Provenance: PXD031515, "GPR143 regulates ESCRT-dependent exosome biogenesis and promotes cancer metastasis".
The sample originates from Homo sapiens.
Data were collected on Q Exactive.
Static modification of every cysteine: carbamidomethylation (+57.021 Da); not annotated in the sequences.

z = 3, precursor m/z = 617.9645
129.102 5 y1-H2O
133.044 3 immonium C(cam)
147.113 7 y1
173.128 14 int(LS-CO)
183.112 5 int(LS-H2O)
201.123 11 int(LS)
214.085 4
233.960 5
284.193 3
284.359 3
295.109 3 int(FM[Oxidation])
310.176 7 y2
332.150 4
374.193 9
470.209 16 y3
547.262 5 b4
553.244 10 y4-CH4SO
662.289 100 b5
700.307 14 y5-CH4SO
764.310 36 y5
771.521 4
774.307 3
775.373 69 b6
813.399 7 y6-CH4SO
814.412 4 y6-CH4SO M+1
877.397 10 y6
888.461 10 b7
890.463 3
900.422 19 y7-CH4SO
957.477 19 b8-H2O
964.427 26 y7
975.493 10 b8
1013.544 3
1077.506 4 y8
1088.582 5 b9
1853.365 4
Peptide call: NRFEDILSLFM[Oxidation]CYK
P(correct): 0.99
Elemental formula: C83H126N20O24S2
Monoisotopic mass: 1850.8695 Da
Mass error: +1.2 ppm
Matched intensity: 90%
Protein match: Fanconi anemia group I protein (FANCI, Q9NVI1)
Protein positions: 766-779
Species: Homo sapiens
Observed mass: 1850.872 Da
Order not shown by the fragments: N1-E4, F10-M11